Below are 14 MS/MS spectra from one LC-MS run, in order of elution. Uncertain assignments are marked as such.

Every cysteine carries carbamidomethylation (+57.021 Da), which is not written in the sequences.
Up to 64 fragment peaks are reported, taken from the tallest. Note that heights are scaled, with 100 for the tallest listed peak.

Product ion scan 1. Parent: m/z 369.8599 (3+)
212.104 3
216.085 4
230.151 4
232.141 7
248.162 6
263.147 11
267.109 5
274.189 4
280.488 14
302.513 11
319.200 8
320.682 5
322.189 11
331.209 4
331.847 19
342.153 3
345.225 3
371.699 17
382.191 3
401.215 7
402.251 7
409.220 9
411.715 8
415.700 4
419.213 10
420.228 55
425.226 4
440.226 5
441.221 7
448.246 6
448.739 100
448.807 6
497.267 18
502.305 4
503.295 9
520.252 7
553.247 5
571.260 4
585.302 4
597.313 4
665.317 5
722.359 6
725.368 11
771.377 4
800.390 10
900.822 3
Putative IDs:
1. GGPGPGAGRPER [very likely, 90%]
Formula: C45H74N18O15; Monoisotopic mass: 1106.5581 Da
Fragment assignments:
212.104 3 b_3
216.085 4 ?
230.151 4 ?
232.141 7 ?
248.162 6 ?
263.147 11 ?
267.109 5 ?
274.189 4 ?
280.488 14 ?
302.513 11 ?
319.200 8 ?
320.682 5 ?
322.189 11 ?
331.209 4 ?
331.847 19 y_10³⁺
342.153 3 ?
345.225 3 ?
371.699 17 y_7²⁺
382.191 3 ?
401.215 7 y_3
402.251 7 ?
409.220 9 ?
411.715 8 y_8-NH3²⁺
415.700 4 ?
419.213 10 ?
420.228 55 y_8²⁺
425.226 4 ?
440.226 5 y_9-NH3²⁺
441.221 7 ?
448.246 6 ?
448.739 100 y_9²⁺
448.807 6 ?
497.267 18 y_10²⁺
502.305 4 ?
503.295 9 ?
520.252 7 ?
553.247 5 ?
571.260 4 ?
585.302 4 ?
597.313 4 y_5-NH3
665.317 5 ?
722.359 6 ?
725.368 11 y_7-NH3
771.377 4 ?
800.390 10 ?
900.822 3 ?

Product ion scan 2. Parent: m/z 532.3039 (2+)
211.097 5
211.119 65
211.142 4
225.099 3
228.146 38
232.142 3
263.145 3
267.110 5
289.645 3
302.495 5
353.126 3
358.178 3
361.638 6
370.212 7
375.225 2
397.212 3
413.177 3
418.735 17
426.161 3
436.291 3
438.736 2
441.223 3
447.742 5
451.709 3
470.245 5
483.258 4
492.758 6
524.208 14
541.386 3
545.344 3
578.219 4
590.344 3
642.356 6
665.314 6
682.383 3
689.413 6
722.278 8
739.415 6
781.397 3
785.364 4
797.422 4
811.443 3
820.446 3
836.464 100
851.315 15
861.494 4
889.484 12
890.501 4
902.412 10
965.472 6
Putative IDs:
1. ARPPPAVAER [very likely, 95%]
Formula: C46H78N16O13; Monoisotopic mass: 1062.5934 Da
Fragment assignments:
211.097 5 ?
211.119 65 b_2-NH3
211.142 4 ?
225.099 3 ?
228.146 38 b_2
232.142 3 ?
263.145 3 ?
267.110 5 ?
289.645 3 ?
302.495 5 ?
353.126 3 ?
358.178 3 y_3-NH3
361.638 6 ?
370.212 7 y_7²⁺
375.225 2 ?
397.212 3 ?
413.177 3 ?
418.735 17 y_8²⁺
426.161 3 ?
436.291 3 ?
438.736 2 ?
441.223 3 ?
447.742 5 ?
451.709 3 ?
470.245 5 ?
483.258 4 ?
492.758 6 ?
524.208 14 ?
541.386 3 ?
545.344 3 ?
578.219 4 ?
590.344 3 b_6
642.356 6 y_6
665.314 6 ?
682.383 3 ?
689.413 6 b_7
722.278 8 ?
739.415 6 y_7
781.397 3 ?
785.364 4 ?
797.422 4 ?
811.443 3 ?
820.446 3 ?
836.464 100 y_8
851.315 15 ?
861.494 4 a_9
889.484 12 b_9
890.501 4 ?
902.412 10 ?
965.472 6 ?

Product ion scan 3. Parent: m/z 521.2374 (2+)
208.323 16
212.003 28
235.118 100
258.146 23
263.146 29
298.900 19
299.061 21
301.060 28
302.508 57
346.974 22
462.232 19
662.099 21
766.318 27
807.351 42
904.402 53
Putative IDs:
1. HPTEDWEK [near certain, 99%]
Formula: C46H64N12O16; Monoisotopic mass: 1040.4563 Da
Fragment assignments:
208.323 16 ?
212.003 28 ?
235.118 100 b_2
258.146 23 y_2-H2O
263.146 29 ?
298.900 19 ?
299.061 21 ?
301.060 28 ?
302.508 57 ?
346.974 22 ?
462.232 19 y_3
662.099 21 ?
766.318 27 b_6
807.351 42 y_6
904.402 53 y_7

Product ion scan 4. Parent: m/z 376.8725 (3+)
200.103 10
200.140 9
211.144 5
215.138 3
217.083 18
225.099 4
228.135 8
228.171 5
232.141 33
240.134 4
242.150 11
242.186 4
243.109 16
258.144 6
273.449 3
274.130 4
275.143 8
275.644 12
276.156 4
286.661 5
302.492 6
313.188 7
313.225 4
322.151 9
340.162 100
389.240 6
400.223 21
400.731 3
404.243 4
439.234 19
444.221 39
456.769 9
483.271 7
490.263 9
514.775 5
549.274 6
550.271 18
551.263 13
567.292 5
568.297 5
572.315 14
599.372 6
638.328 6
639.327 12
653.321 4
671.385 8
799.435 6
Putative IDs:
1. SELGAVKPDGR [near certain, 99%]
Formula: C47H81N15O17; Monoisotopic mass: 1127.5935 Da
Fragment assignments:
200.103 10 ?
200.140 9 ?
211.144 5 ?
215.138 3 ?
217.083 18 b_2
225.099 4 ?
228.135 8 internal GAV
228.171 5 ?
232.141 33 y_2
240.134 4 ?
242.150 11 internal LGA
242.186 4 ?
243.109 16 ?
258.144 6 ?
273.449 3 ?
274.130 4 ?
275.143 8 ?
275.644 12 ?
276.156 4 ?
286.661 5 y_5²⁺
302.492 6 ?
313.188 7 ?
313.225 4 ?
322.151 9 ?
340.162 100 ?
389.240 6 ?
400.223 21 y_8²⁺
400.731 3 ?
404.243 4 ?
439.234 19 ?
444.221 39 y_4
456.769 9 y_9²⁺
483.271 7 ?
490.263 9 ?
514.775 5 ?
549.274 6 ?
550.271 18 ?
551.263 13 ?
567.292 5 ?
568.297 5 ?
572.315 14 y_5
599.372 6 ?
638.328 6 ?
639.327 12 ?
653.321 4 ?
671.385 8 y_6
799.435 6 y_8

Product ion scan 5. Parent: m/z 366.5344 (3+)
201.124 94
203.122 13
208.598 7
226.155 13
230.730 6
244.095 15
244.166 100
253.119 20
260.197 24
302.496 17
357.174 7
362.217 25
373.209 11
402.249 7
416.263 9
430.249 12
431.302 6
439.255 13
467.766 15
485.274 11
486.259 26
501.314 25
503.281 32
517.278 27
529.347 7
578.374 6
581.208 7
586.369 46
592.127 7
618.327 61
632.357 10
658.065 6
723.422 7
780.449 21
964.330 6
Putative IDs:
1. YGPGHGLLQR [near certain, 99%]
Formula: C49H76N16O13; Monoisotopic mass: 1096.5778 Da
Fragment assignments:
201.124 94 ?
203.122 13 ?
208.598 7 ?
226.155 13 ?
230.730 6 ?
244.095 15 ?
244.166 100 ?
253.119 20 ?
260.197 24 ?
302.496 17 ?
357.174 7 ?
362.217 25 y_6²⁺
373.209 11 ?
402.249 7 ?
416.263 9 y_3
430.249 12 ?
431.302 6 ?
439.255 13 y_8²⁺
467.766 15 y_9²⁺
485.274 11 ?
486.259 26 ?
501.314 25 ?
503.281 32 ?
517.278 27 ?
529.347 7 y_4
578.374 6 ?
581.208 7 ?
586.369 46 y_5
592.127 7 ?
618.327 61 ?
632.357 10 ?
658.065 6 ?
723.422 7 y_6
780.449 21 y_7
964.330 6 ?

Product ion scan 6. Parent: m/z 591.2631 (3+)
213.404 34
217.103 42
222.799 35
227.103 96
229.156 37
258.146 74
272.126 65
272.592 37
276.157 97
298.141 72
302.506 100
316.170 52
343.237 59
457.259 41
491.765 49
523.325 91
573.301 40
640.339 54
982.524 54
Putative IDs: none found

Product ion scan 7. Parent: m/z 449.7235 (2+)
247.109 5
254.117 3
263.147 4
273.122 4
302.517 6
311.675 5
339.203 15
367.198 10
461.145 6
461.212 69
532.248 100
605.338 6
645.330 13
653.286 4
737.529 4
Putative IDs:
1. [Gln->pyro-Glu]-QAALAGNDR [very likely, 90%]
Formula: C36H59N13O14; Monoisotopic mass: 897.4304 Da
Fragment assignments:
247.109 5 ?
254.117 3 b_3
263.147 4 ?
273.122 4 y_2-NH3
302.517 6 ?
311.675 5 ?
339.203 15 a_4
367.198 10 b_4
461.145 6 ?
461.212 69 y_4
532.248 100 y_5
605.338 6 ?
645.330 13 y_6
653.286 4 ?
737.529 4 ?

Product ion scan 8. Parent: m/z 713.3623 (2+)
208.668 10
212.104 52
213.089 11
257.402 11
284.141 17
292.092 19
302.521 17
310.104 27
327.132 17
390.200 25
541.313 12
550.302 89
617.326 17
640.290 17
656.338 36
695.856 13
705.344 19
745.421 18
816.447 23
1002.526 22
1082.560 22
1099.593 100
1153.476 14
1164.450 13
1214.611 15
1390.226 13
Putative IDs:
1. NPDPWAKNLNEK [near certain, 99%]
Formula: C63H96N18O20; Monoisotopic mass: 1424.7048 Da
Fragment assignments:
208.668 10 ?
212.104 52 b_2
213.089 11 internal PD
257.402 11 ?
284.141 17 internal PW
292.092 19 ?
302.521 17 ?
310.104 27 b_3-NH3
327.132 17 b_3
390.200 25 y_3
541.313 12 ?
550.302 89 y_9²⁺
617.326 17 y_5
640.290 17 ?
656.338 36 y_11²⁺
695.856 13 ?
705.344 19 ?
745.421 18 y_6
816.447 23 y_7
1002.526 22 y_8
1082.560 22 y_9-NH3
1099.593 100 y_9
1153.476 14 ?
1164.450 13 ?
1214.611 15 y_10
1390.226 13 ?

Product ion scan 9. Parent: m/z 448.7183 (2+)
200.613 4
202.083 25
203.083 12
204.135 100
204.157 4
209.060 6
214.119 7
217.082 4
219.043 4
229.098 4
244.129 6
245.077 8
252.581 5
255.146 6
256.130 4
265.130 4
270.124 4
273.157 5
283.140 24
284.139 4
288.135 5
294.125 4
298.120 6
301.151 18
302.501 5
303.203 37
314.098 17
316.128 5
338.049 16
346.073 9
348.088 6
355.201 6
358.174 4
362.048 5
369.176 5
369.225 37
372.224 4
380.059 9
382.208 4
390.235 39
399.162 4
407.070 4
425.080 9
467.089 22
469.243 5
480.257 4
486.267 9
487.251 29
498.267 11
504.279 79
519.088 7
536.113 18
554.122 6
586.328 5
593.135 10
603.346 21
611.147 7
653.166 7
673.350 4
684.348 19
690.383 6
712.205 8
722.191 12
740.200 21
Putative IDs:
1. DPWEPPR [very likely, 90%]
Formula: C41H57N11O12; Monoisotopic mass: 895.4188 Da
Fragment assignments:
200.613 4 ?
202.083 25 ?
203.083 12 ?
204.135 100 ?
204.157 4 ?
209.060 6 ?
214.119 7 ?
217.082 4 ?
219.043 4 ?
229.098 4 ?
244.129 6 ?
245.077 8 ?
252.581 5 ?
255.146 6 y_2-NH3
256.130 4 ?
265.130 4 ?
270.124 4 ?
273.157 5 ?
283.140 24 ?
284.139 4 ?
288.135 5 ?
294.125 4 ?
298.120 6 ?
301.151 18 ?
302.501 5 ?
303.203 37 ?
314.098 17 ?
316.128 5 ?
338.049 16 ?
346.073 9 ?
348.088 6 ?
355.201 6 ?
358.174 4 ?
362.048 5 ?
369.176 5 ?
369.225 37 y_3
372.224 4 ?
380.059 9 ?
382.208 4 ?
390.235 39 ?
399.162 4 b_3
407.070 4 ?
425.080 9 ?
467.089 22 ?
469.243 5 ?
480.257 4 y_4-H2O
486.267 9 ?
487.251 29 ?
498.267 11 y_4
504.279 79 ?
519.088 7 ?
536.113 18 ?
554.122 6 ?
586.328 5 ?
593.135 10 ?
603.346 21 ?
611.147 7 ?
653.166 7 ?
673.350 4 ?
684.348 19 y_5
690.383 6 ?
712.205 8 ?
722.191 12 ?
740.200 21 ?

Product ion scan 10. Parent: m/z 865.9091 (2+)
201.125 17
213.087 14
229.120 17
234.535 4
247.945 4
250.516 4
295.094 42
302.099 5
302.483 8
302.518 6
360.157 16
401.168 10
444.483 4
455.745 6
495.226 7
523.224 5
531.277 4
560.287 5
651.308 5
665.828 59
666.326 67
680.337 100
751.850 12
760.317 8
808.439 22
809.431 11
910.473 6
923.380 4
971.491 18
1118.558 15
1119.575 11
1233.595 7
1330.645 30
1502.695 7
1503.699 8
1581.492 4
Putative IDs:
1. VEGDPDFYKPGTSYR [near certain, 99%]
Formula: C78H111N19O26; Monoisotopic mass: 1729.7948 Da
Fragment assignments:
201.125 17 a_2
213.087 14 internal DP
229.120 17 b_2
234.535 4 ?
247.945 4 ?
250.516 4 ?
295.094 42 ?
302.099 5 internal EGD
302.483 8 ?
302.518 6 ?
360.157 16 internal PDF
401.168 10 b_4
444.483 4 ?
455.745 6 ?
495.226 7 ?
523.224 5 internal PDFY
531.277 4 ?
560.287 5 ?
651.308 5 ?
665.828 59 y_11²⁺
666.326 67 y_11²⁺ M+1
680.337 100 y_6
751.850 12 y_13²⁺
760.317 8 b_7
808.439 22 y_7
809.431 11 ?
910.473 6 ?
923.380 4 b_8
971.491 18 y_8
1118.558 15 y_9
1119.575 11 ?
1233.595 7 y_10
1330.645 30 y_11
1502.695 7 y_13
1503.699 8 y_13 M+1
1581.492 4 ?

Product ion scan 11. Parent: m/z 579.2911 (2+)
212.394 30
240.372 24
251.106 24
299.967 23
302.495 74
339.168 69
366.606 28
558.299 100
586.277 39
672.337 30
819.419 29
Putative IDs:
1. [Gln->pyro-Glu]-QVQFNPGQTR [very likely, 90%]
Formula: C50H76N16O16; Monoisotopic mass: 1156.5625 Da
Fragment assignments:
212.394 30 ?
240.372 24 ?
251.106 24 ?
299.967 23 ?
302.495 74 ?
339.168 69 b_3
366.606 28 ?
558.299 100 y_5
586.277 39 ?
672.337 30 y_6
819.419 29 y_7

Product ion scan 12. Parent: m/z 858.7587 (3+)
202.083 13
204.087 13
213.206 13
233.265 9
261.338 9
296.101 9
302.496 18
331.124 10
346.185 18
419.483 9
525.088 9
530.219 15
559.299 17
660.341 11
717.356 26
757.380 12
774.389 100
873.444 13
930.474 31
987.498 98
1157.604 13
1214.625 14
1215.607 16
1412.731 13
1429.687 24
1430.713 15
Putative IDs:
1. SNEQATSLNTVGGTGGIGGVGGTGGVGNR [near certain, 99%]
Formula: C102H172N36O42; Monoisotopic mass: 2573.2430 Da
Fragment assignments:
202.083 13 b_2
204.087 13 ?
213.206 13 ?
233.265 9 ?
261.338 9 ?
296.101 9 ?
302.496 18 ?
331.124 10 b_3
346.185 18 y_3
419.483 9 ?
525.088 9 ?
530.219 15 b_5
559.299 17 y_6
660.341 11 y_7
717.356 26 y_8
757.380 12 ?
774.389 100 y_9
873.444 13 y_10
930.474 31 y_11
987.498 98 y_12
1157.604 13 y_14
1214.625 14 y_15
1215.607 16 ?
1412.731 13 ?
1429.687 24 y_18
1430.713 15 ?

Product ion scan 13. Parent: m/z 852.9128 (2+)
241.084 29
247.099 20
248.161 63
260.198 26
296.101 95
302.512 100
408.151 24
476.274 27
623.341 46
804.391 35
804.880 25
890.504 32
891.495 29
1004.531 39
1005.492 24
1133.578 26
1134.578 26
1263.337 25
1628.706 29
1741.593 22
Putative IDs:
1. EEGQQENGPIFLDTK [very likely, 90%]
Formula: C73H113N19O28; Monoisotopic mass: 1703.8002 Da
Fragment assignments:
241.084 29 b_2-H2O
247.099 20 ?
248.161 63 y_2
260.198 26 ?
296.101 95 ?
302.512 100 ?
408.151 24 ?
476.274 27 y_4
623.341 46 y_5
804.391 35 ?
804.880 25 ?
890.504 32 y_8
891.495 29 ?
1004.531 39 y_9
1005.492 24 ?
1133.578 26 y_10
1134.578 26 y_10 M+1
1263.337 25 ?
1628.706 29 ?
1741.593 22 ?

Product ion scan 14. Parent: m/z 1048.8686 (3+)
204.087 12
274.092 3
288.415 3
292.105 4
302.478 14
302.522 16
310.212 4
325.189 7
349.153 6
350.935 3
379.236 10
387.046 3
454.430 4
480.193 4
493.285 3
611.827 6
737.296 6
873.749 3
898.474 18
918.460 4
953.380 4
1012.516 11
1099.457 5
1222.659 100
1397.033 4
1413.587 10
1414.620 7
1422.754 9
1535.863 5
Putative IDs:
1. NAYMEQSFQSLNPVLSLPINPAQVEQAR [very likely, 90%]
Formula: C138H218N38O44S; Monoisotopic mass: 3143.5710 Da
Fragment assignments:
204.087 12 ?
274.092 3 ?
288.415 3 ?
292.105 4 ?
302.478 14 ?
302.522 16 ?
310.212 4 internal PVL
325.189 7 internal LNP
349.153 6 b_3
350.935 3 ?
379.236 10 ?
387.046 3 ?
454.430 4 ?
480.193 4 b_4
493.285 3 ?
611.827 6 y_11²⁺
737.296 6 b_6
873.749 3 ?
898.474 18 y_8
918.460 4 ?
953.380 4 b_8-H2O
1012.516 11 y_9
1099.457 5 b_9
1222.659 100 y_11
1397.033 4 ?
1413.587 10 ?
1414.620 7 ?
1422.754 9 ?
1535.863 5 y_14

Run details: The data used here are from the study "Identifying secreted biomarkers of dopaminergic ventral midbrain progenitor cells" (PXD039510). The material is from Homo sapiens. Conditions of this sample: method: label-free LC-MS/MS, Q Exactive HF-X. The protease used was trypsin. Note that fragmentation was by HCD.